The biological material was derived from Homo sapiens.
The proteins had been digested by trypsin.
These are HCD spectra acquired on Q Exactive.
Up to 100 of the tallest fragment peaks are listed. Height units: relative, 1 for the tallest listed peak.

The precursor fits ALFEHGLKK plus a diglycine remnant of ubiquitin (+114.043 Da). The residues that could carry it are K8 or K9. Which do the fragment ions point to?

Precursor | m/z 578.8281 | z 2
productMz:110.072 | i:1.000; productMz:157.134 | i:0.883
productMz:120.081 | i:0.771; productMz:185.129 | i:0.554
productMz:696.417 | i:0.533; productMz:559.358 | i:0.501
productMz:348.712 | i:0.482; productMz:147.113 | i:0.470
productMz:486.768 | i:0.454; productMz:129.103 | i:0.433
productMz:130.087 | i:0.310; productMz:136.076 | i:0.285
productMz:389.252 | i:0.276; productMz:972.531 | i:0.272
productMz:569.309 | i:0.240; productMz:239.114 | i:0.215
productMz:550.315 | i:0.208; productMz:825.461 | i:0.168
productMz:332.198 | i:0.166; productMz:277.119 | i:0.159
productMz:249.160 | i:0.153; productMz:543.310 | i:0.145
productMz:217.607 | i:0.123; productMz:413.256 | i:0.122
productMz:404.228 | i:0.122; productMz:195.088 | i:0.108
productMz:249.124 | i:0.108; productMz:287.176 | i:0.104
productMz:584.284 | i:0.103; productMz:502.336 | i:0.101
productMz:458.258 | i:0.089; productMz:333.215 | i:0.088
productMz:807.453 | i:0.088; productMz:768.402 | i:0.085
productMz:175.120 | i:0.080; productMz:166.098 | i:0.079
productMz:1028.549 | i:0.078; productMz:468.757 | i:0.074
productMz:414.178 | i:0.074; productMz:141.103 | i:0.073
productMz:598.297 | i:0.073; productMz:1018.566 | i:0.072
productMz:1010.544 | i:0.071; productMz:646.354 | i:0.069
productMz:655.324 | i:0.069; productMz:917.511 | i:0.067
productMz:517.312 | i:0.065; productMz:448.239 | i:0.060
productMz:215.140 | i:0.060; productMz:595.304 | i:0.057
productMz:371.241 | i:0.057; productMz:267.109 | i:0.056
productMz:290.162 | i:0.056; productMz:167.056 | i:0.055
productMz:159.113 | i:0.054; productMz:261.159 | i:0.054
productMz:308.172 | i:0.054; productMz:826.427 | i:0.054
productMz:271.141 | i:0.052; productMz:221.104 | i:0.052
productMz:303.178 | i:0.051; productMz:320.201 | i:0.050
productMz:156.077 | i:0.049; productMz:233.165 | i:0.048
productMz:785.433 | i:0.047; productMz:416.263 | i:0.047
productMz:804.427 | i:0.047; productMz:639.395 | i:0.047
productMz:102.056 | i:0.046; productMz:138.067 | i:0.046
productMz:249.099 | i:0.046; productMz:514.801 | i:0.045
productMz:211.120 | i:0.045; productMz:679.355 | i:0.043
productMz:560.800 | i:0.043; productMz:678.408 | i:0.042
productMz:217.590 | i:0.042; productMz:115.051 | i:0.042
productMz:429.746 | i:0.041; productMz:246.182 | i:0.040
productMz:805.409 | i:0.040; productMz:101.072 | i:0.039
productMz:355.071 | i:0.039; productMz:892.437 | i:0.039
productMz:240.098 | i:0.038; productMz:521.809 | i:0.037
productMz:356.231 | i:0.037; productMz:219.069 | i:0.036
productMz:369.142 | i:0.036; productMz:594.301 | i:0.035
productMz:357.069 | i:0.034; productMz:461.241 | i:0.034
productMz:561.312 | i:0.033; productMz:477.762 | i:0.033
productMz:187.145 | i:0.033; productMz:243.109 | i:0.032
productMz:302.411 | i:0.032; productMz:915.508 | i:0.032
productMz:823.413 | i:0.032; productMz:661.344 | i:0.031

The site turns out to be K8: ALFEHGLK(gg)K. What is seen for y1 at 147.113 and b8 at 1010.544 fits K8 and does not fit K9.

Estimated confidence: 99%
Fragment annotation: 147.11 = y1 | 389.25 = y2 | 502.34 = y3 | 559.36 = y4 | 696.42 = y5 | 348.71 = y5++ | 825.46 = y6 | 972.53 = y7 | 486.77 = y7++ | 543.31 = y8++ | 185.13 = b2 | 332.20 = b3 | 461.24 = b4 | 598.30 = b5 | 655.32 = b6 | 768.40 = b7 | 1010.54 = b8 | 129.10 = y1-H2O | 130.09 = y1-NH3 | 371.24 = y2-H2O | 807.45 = y6-H2O | 404.23 = y6-H2O++ | 477.76 = y7-H2O++ | 157.13 = a2 | 195.09 = internal HG | 233.17 = internal LF-CO | 239.11 = internal EH-CO | 249.10 = internal EH-H2O | 249.12 = internal FE-CO | 261.16 = internal LF | 267.11 = internal EH | 277.12 = internal FE | 308.17 = internal HGL | 356.23 = internal LK(gg) | 414.18 = internal FEH | 550.32 = internal HGLK(gg) | 102.06 = Imm-E | 110.07 = Imm-H | 120.08 = Imm-F